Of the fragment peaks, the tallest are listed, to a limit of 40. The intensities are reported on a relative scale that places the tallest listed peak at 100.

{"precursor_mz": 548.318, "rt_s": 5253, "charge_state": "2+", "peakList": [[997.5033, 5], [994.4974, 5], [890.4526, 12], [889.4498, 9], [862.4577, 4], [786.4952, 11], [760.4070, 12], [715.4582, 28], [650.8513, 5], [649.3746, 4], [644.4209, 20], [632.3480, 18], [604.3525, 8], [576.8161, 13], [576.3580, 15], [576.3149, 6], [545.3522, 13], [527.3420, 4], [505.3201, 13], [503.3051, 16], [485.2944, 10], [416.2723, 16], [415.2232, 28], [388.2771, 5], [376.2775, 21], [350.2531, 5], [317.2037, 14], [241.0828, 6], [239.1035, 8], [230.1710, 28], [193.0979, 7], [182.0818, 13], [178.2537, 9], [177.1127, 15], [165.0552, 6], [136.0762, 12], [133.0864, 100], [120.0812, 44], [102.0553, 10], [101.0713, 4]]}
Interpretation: (tmt)-ITTVAAAGY [99%]
Modifications: a TMT 6/10/11-plex tag on the N-terminus | Monoisotopic mass: 1094.6175 Da | Share of listed intensity explained: 24% | Cleavages seen: 6 of 8 | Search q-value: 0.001 | From protein: Phosphoribosylformylglycinamidine synthase (Dhaf_1471, B8FNZ8)
Fragment ions: 715.4582 b5, 230.1710 intact tag, 644.4209 b4, 545.3522 b3, 182.0818 y1, 136.0762 imm Y, 786.4952 b6, 239.1035 y2, 527.3420 b3-H2O

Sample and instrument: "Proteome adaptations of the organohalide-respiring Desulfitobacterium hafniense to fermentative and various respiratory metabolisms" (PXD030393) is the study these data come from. The sample analysed here came from Desulfitobacterium hafniense DCB-2. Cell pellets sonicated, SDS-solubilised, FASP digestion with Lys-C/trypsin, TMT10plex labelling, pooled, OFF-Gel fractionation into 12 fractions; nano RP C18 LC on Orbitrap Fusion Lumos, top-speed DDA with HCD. The enzyme used for digestion was trypsin. MS/MS on Orbitrap Fusion Lumos, fragmentation by HCD.